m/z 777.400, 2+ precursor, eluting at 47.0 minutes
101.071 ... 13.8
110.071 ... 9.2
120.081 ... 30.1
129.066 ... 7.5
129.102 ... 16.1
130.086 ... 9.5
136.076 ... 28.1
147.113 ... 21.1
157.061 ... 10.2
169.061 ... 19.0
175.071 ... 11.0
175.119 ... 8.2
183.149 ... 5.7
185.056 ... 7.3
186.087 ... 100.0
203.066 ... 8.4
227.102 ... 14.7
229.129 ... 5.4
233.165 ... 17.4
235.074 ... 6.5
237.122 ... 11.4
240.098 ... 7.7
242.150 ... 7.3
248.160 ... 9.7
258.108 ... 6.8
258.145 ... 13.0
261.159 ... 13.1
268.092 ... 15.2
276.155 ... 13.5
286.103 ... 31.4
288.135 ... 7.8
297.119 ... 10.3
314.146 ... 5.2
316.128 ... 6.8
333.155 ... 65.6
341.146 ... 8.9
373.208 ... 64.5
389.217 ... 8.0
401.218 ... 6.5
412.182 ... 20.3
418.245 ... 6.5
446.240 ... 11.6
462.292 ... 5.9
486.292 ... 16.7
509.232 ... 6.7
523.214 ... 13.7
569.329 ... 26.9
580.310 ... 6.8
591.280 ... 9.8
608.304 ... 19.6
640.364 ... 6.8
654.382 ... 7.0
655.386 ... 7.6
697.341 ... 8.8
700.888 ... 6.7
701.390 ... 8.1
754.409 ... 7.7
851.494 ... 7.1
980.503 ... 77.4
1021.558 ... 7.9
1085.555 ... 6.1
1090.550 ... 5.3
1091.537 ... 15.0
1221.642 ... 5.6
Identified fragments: 101.071 [imm. Q], 120.081 [imm. F], 129.102 [y1-H2O+], 130.086 [y1-NH3+], 147.113 [y1+], 169.061 [b2-NH3+], 186.087 [b2+], 227.102 [PE internal], 233.165 [FL-CO internal], 242.150 [LQ internal], 258.145 [y2-H2O+], 261.159 [FL internal], 276.155 [y2+], 316.128 [b3-NH3+], 333.155 [b3+], 341.146 [PEN internal], 373.208 [y3+], 389.217 [QFL internal], 412.182 [PENA internal], 418.245 [a4+], 446.240 [b4+], 509.232 [PENAP internal], 569.329 [y5+], 608.304 [PENAPV internal], 640.364 [y6+], 754.409 [y7+], 980.503 [y9+], 1090.550 [y10-H2O+], 1091.537 [y10-NH3+], 1221.642 [y11+]
Potential peptides:
1. GQFLQPENAPVPEK [99%]
Explained intensity: 66%
Bonds covered: 10 of 13
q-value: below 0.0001
Protein: Acetyl-CoA carboxylase, isoform A (Acc, A1Z784)
Location: 971-984
Observed mass: 1552.785 Da

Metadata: The sample was prepared from Drosophila melanogaster. Protein cleavage by trypsin. Measured on Q Exactive (HCD).